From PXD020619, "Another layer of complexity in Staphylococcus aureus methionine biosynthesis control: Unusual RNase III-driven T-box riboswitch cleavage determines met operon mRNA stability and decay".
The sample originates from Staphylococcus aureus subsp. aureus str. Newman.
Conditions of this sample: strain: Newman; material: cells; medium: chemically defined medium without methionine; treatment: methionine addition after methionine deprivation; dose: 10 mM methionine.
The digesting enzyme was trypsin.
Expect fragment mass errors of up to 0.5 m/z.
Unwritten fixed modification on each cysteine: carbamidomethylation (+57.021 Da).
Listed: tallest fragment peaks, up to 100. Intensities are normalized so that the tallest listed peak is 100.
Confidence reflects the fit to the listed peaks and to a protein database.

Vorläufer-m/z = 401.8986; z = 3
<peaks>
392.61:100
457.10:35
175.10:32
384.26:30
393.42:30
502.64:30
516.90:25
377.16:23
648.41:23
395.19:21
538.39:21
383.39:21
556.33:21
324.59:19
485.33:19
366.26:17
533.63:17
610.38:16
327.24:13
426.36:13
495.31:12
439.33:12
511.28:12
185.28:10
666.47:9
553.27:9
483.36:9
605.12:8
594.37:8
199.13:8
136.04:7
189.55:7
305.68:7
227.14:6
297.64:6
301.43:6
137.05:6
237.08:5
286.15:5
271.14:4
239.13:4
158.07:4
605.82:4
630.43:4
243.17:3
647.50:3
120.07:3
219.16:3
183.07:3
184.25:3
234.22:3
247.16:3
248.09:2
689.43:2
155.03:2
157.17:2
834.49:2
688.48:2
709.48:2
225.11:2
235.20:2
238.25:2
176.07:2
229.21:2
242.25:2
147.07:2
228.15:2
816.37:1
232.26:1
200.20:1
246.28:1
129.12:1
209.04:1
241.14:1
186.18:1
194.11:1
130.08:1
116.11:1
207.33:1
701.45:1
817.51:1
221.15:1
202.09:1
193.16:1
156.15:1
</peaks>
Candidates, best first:
  R(+10.01)AEQVVENIK(+8.01) [35%]
Observed mass: 1202.674 Da
Peak assignments: y1+ 155.03 | y5++ 305.68 | b4+ 495.31 | y4+ 511.28 | b5+ 594.37 | y5+ 610.38